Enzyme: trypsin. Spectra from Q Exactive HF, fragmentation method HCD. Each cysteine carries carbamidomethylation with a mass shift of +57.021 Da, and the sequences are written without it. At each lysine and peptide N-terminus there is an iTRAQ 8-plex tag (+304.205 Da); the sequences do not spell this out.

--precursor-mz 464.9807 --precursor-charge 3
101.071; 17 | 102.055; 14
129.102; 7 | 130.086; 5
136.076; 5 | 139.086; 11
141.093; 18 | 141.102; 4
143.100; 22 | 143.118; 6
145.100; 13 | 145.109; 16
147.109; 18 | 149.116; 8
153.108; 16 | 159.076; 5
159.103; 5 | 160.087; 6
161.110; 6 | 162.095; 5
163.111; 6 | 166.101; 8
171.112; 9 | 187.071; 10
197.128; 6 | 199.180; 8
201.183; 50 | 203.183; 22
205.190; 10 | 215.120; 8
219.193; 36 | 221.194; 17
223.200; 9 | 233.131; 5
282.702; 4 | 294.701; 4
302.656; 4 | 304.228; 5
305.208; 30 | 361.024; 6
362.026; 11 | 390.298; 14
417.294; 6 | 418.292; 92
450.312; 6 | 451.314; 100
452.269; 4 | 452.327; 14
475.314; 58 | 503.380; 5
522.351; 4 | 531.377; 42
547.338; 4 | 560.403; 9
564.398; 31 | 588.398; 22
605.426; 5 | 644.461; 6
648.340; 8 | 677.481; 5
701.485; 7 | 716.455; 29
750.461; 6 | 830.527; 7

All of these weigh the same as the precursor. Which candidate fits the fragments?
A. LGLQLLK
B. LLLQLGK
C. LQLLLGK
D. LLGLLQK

Candidate A, LGLQLLK. The b and y ions that match come to 8 for A, 4 for B, 2 for C and 5 for D.

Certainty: firm, 99%
Assignments: 451.314 y(1), 564.398 y(2), 282.702 y(2)(2+), 677.481 y(3), 418.292 b(1), 475.314 b(2), 588.398 b(3), 716.455 b(4), 390.298 a(1), 560.403 a(3), 101.071 imm Q, 305.208 intact tag